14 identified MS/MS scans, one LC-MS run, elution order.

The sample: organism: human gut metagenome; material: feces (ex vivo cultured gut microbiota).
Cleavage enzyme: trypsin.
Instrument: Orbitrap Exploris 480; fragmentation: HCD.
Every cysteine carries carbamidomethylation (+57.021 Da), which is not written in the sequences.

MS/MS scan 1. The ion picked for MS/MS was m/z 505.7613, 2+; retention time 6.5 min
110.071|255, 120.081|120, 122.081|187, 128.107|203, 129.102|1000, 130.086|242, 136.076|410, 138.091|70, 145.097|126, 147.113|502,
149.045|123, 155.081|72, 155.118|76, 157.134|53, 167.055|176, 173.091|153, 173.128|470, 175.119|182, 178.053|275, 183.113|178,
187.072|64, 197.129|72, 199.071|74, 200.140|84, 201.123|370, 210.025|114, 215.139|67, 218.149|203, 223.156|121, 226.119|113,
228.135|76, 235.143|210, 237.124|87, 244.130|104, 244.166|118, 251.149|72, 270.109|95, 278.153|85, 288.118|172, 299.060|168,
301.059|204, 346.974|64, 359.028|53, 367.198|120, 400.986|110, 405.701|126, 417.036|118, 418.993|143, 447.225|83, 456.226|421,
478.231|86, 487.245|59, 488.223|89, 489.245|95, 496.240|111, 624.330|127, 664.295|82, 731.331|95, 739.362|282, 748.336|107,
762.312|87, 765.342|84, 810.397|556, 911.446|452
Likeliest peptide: VTADKEGYK
Match confidence: firm, 99%
Mods: none
Monoisotopic mass: 1009.5080 Da
Error: +0.0 ppm
Marked peaks:
y1-H2O: 129.102
y7: 810.397
y1: 147.113
a2: 173.128
y8: 911.446
y8^2: 456.226
immonium Y: 136.076
b2: 201.123
y6: 739.362
y1-NH3: 130.086
b2-H2O: 183.113
int. TAD: 288.118
int. TA: 173.091
y5: 624.330
int. TA-CO: 145.097
y7^2: 405.701
y3: 367.198
a3: 244.166
y4: 496.240
int. DK: 244.130
int. TAD-H2O: 270.109
y4-H2O: 478.231
y8-H2O^2: 447.225
int. TA-H2O: 155.081
int. AD: 187.072

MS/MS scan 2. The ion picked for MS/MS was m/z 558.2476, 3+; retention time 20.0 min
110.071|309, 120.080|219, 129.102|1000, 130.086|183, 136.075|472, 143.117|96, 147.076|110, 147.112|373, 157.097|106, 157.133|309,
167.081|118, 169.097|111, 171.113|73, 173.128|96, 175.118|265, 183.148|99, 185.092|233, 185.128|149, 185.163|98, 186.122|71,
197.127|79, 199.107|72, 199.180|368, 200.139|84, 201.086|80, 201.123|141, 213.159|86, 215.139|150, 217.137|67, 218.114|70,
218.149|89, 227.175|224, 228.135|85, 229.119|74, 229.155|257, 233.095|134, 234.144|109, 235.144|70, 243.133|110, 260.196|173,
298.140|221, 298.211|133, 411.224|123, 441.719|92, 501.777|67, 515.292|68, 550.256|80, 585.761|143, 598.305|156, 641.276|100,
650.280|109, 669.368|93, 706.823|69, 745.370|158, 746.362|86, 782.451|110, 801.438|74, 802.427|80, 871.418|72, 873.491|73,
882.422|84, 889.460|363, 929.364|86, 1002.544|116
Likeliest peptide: EMLEAGCHFGHQTR
Match confidence: firm, 99%
Mods: only the fixed ones
Monoisotopic mass: 1671.7246 Da
Error: -2.2 ppm
Marked peaks:
immonium H: 110.071
y1: 175.118
immonium F: 120.080
y6: 745.370
y5: 598.305
y10^2: 585.761
a2: 233.095
y11^2: 650.280
y11-H2O^2: 641.276
y7^2: 441.719
y7: 882.422
y12^2: 706.823

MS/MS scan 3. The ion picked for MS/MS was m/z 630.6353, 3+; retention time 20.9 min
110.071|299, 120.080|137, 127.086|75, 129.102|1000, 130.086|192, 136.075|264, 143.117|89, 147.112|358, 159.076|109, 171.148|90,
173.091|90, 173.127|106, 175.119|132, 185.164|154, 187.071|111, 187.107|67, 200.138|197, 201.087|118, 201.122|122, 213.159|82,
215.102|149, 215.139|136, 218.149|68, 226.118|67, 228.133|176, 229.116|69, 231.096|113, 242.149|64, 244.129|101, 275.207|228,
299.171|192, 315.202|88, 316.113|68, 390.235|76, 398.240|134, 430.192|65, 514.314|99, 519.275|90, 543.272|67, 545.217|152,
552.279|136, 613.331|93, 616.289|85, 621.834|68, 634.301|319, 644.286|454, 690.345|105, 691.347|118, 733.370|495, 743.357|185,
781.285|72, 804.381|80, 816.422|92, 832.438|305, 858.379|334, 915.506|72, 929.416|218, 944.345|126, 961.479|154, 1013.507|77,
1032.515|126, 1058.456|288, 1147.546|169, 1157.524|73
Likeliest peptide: KADDDVVDAEVVDEDKK
Match confidence: firm, 99%
Mods: none
Monoisotopic mass: 1888.8902 Da
Error: -3.2 ppm
Marked peaks:
y1-H2O: 129.102
y6: 733.370
b6: 644.286
y1: 147.112
b8: 858.379
y5: 634.301
y7: 832.438
b10: 1058.456
y2: 275.207
b9: 929.416
b2: 200.138
y1-NH3: 130.086
b7: 743.357
y10: 1147.546
y8: 961.479
b5: 545.217
int. DV: 215.102
y9: 1032.515
int. EV-CO: 201.122
int. AE: 201.087
int. AD: 187.071
int. AD-CO: 159.076
int. DK: 244.129
int. AE-CO: 173.091
y4: 519.275
y5-H2O: 616.289
y3: 390.235
b11: 1157.524
int. EV: 229.116
int. DAE: 316.113
y3-NH3^2: 187.107
b4: 430.192

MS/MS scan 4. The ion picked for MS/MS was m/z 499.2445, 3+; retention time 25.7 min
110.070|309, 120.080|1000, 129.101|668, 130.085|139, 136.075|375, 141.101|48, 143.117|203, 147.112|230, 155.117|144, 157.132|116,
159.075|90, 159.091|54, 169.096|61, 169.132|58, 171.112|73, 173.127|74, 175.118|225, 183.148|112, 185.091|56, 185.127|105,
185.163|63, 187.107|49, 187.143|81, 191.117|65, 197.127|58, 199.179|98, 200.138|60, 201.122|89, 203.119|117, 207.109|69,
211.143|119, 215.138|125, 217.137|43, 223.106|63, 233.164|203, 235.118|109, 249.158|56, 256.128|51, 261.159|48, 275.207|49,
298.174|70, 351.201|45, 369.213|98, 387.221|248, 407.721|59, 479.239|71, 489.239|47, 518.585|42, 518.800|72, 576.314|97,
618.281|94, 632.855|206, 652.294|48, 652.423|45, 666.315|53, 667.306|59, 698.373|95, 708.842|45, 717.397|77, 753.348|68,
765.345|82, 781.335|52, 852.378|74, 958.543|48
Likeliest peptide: FLYDGPHDEFKK
Match confidence: good, 90%
Mods: none
Monoisotopic mass: 1494.7143 Da
Error: -1.8 ppm
Marked peaks:
immonium F: 120.080
y1-H2O: 129.101
immonium Y: 136.075
immonium H: 110.070
y1: 147.112
a2: 233.164
y1-NH3: 130.085
y10^2: 618.281
y8^2: 479.239
b11-H2O^2: 666.315
y2: 275.207
b2: 261.159

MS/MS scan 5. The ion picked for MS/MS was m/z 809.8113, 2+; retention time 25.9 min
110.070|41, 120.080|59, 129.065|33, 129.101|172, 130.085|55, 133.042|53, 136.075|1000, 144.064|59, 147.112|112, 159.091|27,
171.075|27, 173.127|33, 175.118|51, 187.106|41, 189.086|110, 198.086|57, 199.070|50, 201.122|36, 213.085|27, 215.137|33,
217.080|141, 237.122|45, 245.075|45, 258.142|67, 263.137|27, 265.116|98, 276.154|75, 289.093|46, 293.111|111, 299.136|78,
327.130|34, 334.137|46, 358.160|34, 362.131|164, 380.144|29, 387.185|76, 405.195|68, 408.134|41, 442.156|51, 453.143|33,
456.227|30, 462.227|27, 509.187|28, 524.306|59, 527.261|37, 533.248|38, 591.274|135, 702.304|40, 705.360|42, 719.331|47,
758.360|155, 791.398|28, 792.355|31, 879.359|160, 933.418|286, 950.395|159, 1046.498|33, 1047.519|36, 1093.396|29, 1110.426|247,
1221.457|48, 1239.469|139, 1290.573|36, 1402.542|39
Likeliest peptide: DTYECACQWEEK
Match confidence: firm, 99%
Mods: only the fixed ones
Monoisotopic mass: 1617.6076 Da
Error: +0.3 ppm
Marked peaks:
immonium Y: 136.075
y8: 1110.426
y1-H2O: 129.101
b3-H2O: 362.131
y6: 879.359
y7: 950.395
b2: 217.080
y9: 1239.469
y4: 591.274
y1: 147.112
int. YE: 293.111
a2: 189.086
int. TY: 265.116
y3-H2O: 387.185
y2: 276.154
y3: 405.195
y2-H2O: 258.142
y1-NH3: 130.085
immonium C(cam): 133.042
b2-H2O: 199.070
y9-H2O: 1221.457
y5: 719.331
int. CQ: 289.093
int. TY-CO: 237.122
y5-NH3: 702.304
y10: 1402.542
int. YEC: 453.143
y8-NH3: 1093.396
b3: 380.144
b4: 509.187
immonium W: 159.091

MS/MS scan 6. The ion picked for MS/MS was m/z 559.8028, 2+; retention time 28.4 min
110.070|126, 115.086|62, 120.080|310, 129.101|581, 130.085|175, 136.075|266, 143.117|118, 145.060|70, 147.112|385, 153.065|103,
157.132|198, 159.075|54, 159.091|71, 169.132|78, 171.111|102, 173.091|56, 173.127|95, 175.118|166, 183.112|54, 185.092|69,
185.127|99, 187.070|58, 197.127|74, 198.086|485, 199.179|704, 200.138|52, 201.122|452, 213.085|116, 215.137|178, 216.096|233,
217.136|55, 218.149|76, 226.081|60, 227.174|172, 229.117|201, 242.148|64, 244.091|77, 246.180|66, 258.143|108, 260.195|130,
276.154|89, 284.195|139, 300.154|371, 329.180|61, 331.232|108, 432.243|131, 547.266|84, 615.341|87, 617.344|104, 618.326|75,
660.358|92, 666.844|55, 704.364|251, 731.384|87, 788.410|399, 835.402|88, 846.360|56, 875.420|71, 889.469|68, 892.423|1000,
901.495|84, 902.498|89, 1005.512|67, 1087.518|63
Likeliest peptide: LIGMSSLNQR
Match confidence: firm, 99%
Mods: none
Monoisotopic mass: 1117.5914 Da
Error: -0.3 ppm
Marked peaks:
y8: 892.423
a2: 199.179
y6: 704.364
b2: 227.174
y1: 175.118
b3: 284.195
y7: 835.402
y9: 1005.512

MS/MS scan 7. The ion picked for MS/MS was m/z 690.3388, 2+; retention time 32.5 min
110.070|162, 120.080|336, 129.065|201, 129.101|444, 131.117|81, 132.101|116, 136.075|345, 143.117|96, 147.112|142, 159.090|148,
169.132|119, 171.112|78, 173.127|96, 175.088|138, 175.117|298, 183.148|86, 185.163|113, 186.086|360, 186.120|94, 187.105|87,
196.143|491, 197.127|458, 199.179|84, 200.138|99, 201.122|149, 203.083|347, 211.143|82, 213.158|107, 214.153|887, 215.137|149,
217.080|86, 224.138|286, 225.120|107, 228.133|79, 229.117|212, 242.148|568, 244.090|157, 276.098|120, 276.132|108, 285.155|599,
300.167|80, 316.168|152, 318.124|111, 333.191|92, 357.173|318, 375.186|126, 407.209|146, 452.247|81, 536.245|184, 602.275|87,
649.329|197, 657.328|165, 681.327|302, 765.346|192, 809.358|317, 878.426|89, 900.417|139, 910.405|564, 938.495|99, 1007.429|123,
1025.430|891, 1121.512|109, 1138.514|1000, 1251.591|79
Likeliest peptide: QIIDTCLEMTR
Match confidence: firm, 99%
Mods: only the fixed ones
Monoisotopic mass: 1378.6585 Da
Error: +3.3 ppm
Marked peaks:
y9: 1138.514
y8: 1025.430
a2: 214.153
b2: 242.148
y7: 910.405
y6: 809.358
precursor-H2O^2: 681.327
y1: 175.117
b2-H2O: 224.138
int. ID: 229.117
y5: 649.329
y4: 536.245
int. ID-CO: 201.122
y8-H2O: 1007.429
b2-NH3: 225.120
int. DT: 217.080
b4-H2O: 452.247
y10: 1251.591

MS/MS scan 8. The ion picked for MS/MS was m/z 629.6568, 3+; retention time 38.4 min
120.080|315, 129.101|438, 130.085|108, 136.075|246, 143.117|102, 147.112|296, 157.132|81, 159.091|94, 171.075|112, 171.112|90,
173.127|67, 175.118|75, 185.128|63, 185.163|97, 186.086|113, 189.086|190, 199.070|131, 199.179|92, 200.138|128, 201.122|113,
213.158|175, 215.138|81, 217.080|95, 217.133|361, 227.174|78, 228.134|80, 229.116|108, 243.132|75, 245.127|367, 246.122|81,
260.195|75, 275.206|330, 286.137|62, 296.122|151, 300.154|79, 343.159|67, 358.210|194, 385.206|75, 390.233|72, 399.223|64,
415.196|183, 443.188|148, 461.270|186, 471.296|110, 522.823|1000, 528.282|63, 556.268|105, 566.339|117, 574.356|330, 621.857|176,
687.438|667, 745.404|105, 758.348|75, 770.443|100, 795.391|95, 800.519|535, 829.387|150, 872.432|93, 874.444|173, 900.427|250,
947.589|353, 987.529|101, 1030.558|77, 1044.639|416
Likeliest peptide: SWDRVNAALENEEIIK
Match confidence: good, 90%
Mods: none
Monoisotopic mass: 1885.9534 Da
Error: -2.6 ppm
Marked peaks:
y1-H2O: 129.101
y1: 147.112
b8: 900.427
b7^2: 415.196
y7: 874.444
b7: 829.387
y1-NH3: 130.085
y6: 745.404
y8: 987.529
immonium W: 159.091
a8: 872.432
a2: 246.122
b6: 758.348
y2: 260.195

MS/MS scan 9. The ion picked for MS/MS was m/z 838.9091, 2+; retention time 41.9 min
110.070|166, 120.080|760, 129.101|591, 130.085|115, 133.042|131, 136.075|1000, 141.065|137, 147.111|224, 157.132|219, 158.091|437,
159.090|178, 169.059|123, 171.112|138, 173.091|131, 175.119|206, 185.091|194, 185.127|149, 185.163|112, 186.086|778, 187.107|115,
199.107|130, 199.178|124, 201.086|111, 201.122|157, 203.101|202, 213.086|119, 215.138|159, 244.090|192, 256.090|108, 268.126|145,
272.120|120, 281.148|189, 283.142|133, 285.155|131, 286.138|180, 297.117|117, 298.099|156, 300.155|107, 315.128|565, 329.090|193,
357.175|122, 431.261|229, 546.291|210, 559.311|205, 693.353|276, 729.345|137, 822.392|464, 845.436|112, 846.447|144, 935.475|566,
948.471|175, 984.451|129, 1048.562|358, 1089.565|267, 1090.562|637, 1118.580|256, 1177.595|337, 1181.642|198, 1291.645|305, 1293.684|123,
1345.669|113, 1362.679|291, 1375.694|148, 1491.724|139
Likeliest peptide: NAEANELLEFDNGIK
Match confidence: firm, 99%
Mods: none
Monoisotopic mass: 1675.8053 Da
Error: -1.0 ppm
Marked peaks:
b2: 186.086
immonium F: 120.080
y1-H2O: 129.101
y8: 935.475
b3: 315.128
y7: 822.392
a2: 158.091
y9: 1048.562
y10: 1177.595
y11: 1291.645
y12: 1362.679
y6: 693.353
y4: 431.261
y1: 147.111
int. NE: 244.090
b3-NH3: 298.099
y13: 1491.724
int. GI: 171.112
int. AE-CO: 173.091
int. NGI: 285.155
b9: 984.451
b2-NH3: 169.059
int. NEL: 357.175
int. AEA: 272.120
b3-H2O: 297.117
y1-NH3: 130.085
int. AE: 201.086

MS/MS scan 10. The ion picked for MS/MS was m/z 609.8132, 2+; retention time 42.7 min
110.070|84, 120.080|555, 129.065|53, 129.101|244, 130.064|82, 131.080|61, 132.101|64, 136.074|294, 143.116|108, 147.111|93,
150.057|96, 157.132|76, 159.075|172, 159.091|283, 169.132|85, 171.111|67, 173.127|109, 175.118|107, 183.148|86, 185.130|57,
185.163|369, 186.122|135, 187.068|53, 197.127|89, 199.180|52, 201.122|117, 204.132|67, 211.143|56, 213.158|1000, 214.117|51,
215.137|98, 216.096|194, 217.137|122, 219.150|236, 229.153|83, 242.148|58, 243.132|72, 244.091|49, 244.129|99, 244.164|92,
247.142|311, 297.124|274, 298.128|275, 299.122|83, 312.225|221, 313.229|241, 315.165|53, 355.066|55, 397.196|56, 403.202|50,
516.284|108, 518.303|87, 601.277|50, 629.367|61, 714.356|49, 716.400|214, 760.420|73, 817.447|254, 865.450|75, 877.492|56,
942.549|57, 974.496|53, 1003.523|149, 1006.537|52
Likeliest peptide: TNWTSLLNGGR
Match confidence: firm, 99%
Mods: none
Monoisotopic mass: 1217.6153 Da
Error: -2.8 ppm
Marked peaks:
immonium W: 159.091
y8: 817.447
y7: 716.400
b2: 216.096
y9: 1003.523
y5: 516.284
y1: 175.118
y6: 629.367
y4: 403.202

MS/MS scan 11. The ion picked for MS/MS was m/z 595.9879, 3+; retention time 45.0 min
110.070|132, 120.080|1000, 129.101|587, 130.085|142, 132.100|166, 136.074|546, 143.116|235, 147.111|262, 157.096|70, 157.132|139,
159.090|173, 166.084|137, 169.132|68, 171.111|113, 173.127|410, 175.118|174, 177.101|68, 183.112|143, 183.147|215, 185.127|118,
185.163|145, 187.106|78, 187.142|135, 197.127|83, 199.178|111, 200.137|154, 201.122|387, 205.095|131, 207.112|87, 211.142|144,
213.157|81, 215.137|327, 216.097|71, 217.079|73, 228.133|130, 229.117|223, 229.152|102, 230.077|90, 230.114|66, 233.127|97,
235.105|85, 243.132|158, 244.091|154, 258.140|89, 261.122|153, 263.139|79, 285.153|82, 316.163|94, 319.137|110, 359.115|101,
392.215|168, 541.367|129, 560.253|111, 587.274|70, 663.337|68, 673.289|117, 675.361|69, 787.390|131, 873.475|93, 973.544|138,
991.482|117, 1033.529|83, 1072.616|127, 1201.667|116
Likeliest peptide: LDNELEVEDLKELVK
Match confidence: good, 90%
Mods: none
Monoisotopic mass: 1784.9408 Da
Error: +0.6 ppm
Marked peaks:
y1-H2O: 129.101
a2: 201.122
y1: 147.111
b2: 229.117
y1-NH3: 130.085
y8: 973.544
y9: 1072.616
y10: 1201.667
y2-NH3: 229.152

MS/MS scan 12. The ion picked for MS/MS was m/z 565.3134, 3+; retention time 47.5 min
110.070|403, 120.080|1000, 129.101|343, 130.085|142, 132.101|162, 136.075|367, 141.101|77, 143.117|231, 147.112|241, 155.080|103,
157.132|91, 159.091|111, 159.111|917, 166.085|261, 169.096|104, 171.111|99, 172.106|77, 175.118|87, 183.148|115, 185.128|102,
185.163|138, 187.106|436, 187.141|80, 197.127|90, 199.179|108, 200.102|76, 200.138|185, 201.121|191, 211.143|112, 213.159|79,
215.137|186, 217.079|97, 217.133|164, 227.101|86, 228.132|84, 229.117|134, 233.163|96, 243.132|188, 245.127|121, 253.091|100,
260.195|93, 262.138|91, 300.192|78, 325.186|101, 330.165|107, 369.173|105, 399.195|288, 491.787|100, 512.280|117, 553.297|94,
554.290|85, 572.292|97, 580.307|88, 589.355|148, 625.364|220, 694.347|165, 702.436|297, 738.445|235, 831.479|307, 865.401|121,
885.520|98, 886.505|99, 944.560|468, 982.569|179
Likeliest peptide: QAAVLDNPFILLHDK
Match confidence: firm, 99%
Mods: none
Monoisotopic mass: 1692.9199 Da
Error: -0.9 ppm
Marked peaks:
immonium F: 120.080
immonium H: 110.070
y1-H2O: 129.101
y3: 399.195
y1: 147.112
y6: 738.445
y5: 625.364
y8: 982.569
b7-H2O: 694.347
y1-NH3: 130.085
y4: 512.280
y8^2: 491.787
y7: 885.520
y2: 262.138
b6-H2O: 580.307
a2: 172.106
b2: 200.102

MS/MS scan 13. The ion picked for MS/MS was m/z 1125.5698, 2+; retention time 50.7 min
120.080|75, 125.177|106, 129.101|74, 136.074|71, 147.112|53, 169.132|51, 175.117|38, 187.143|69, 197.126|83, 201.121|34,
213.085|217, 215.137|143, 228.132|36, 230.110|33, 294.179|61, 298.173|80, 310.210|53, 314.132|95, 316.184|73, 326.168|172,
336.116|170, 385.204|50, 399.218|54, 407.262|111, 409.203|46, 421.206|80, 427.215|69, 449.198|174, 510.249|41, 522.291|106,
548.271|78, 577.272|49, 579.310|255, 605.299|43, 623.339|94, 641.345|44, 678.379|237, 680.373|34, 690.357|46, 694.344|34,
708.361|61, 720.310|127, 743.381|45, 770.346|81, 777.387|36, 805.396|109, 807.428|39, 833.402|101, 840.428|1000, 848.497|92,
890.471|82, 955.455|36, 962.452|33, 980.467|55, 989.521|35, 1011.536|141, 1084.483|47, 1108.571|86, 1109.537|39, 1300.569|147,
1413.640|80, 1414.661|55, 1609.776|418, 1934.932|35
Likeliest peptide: TLTPDIPVLSEEDPPGWEVR
Match confidence: good, 90%
Mods: none
Monoisotopic mass: 2249.1216 Da
Error: +1.5 ppm
Marked peaks:
y7: 840.428
y14: 1609.776
int. PDI: 326.168
y11: 1300.569
b2: 215.137
y14^2: 805.396
int. PDIPV: 522.291
int. TPD: 314.132
b6-H2O: 623.339
b2-H2O: 197.126
y12: 1413.640
b3-H2O: 298.173
b3: 316.184
a2: 187.143
int. LTPD: 427.215
int. IPV: 310.210
y6: 743.381
b6: 641.345
b5-H2O: 510.249
y1: 175.117
y8: 955.455
y17: 1934.932

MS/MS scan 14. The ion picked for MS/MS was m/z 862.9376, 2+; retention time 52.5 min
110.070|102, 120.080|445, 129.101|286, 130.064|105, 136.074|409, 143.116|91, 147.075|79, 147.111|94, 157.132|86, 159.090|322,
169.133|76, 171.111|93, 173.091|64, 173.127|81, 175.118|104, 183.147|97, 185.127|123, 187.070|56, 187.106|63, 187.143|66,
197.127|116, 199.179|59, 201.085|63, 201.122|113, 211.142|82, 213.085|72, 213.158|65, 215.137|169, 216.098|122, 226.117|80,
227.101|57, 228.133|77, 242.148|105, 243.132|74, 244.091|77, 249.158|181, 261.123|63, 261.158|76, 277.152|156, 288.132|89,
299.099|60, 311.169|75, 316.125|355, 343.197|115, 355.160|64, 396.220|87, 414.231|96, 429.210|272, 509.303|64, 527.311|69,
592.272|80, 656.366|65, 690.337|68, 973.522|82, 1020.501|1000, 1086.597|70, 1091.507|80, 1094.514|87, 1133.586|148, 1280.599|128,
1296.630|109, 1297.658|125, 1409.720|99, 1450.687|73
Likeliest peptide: WELYIPQELAYGSR
Match confidence: good, 90%
Mods: none
Monoisotopic mass: 1723.8570 Da
Error: +2.1 ppm
Marked peaks:
y9: 1020.501
immonium Y: 136.074
b2: 316.125
immonium W: 159.090
b3: 429.210
y10: 1133.586
y1: 175.118
y12: 1409.720
a2: 288.132
b4: 592.272
int. PQE: 355.160